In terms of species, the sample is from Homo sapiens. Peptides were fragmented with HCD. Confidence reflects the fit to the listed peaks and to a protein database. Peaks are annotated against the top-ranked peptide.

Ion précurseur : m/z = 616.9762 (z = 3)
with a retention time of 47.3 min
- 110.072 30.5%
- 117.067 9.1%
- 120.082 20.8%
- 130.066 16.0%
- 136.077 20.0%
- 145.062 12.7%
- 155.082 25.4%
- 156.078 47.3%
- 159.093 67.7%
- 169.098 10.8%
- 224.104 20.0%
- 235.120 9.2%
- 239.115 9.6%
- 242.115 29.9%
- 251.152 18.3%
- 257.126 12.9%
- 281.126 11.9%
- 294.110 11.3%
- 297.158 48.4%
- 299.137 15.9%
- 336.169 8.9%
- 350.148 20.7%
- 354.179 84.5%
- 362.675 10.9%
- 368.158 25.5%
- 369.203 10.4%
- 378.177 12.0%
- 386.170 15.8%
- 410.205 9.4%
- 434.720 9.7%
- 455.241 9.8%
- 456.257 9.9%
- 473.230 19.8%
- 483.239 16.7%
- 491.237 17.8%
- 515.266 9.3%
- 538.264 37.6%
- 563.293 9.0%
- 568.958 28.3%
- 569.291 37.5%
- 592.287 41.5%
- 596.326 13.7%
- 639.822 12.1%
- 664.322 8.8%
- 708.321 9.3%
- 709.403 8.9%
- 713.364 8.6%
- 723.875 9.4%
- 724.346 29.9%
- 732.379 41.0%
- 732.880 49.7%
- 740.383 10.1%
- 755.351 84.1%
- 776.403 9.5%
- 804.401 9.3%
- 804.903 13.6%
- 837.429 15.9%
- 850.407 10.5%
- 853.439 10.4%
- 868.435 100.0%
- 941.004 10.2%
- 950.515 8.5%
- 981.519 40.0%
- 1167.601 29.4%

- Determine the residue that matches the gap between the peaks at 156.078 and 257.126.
  The separation is 101.048, consistent with threonine (T) at residue mass 101.048.

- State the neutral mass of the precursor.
  Neutral mass = 3 × (m/z − 1.00728) = 1847.907 Da.

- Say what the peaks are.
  {"156.078": "y1 +H", "257.126": "y2 +T", "354.179": "y3 +P", "491.237": "y4 +H", "592.287": "y5 +T", "755.351": "y6 +Y", "378.177": "y6++", "868.435": "y7 +L", "434.720": "y7++", "981.519": "y8 +L", "1167.601": "y9 +W", "732.379": "y12++ +PAQ", "804.401": "y14++ +GS", "568.958": "y15+++ +P", "145.062": "b2 +SG", "242.115": "b3 +P", "299.137": "b4 +G", "386.170": "b5 +S", "239.115": "y2-H2O", "336.169": "y3-H2O", "473.230": "y4-H2O", "639.822": "y10-NH3++", "224.104": "b3-H2O", "281.126": "b4-H2O", "368.158": "b5-H2O", "117.067": "a2", "155.082": "internal-GP", "169.098": "internal-PA", "235.120": "internal-HP", "297.158": "internal-PAQ", "410.205": "internal-PGSPA", "483.239": "internal-PAQW", "515.266": "internal-LYTH", "538.264": "internal-PGSPAQ", "596.326": "internal-PAQWL", "709.403": "internal-PAQWLL", "110.072": "imm H", "136.077": "imm Y", "159.093": "imm W", "569.291": "y15+++ iso1", "732.880": "y12++ iso1", "804.903": "y14++ iso1"}

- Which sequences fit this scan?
  SGPGSPAQWLLYTHPTH
Certainty: 0.99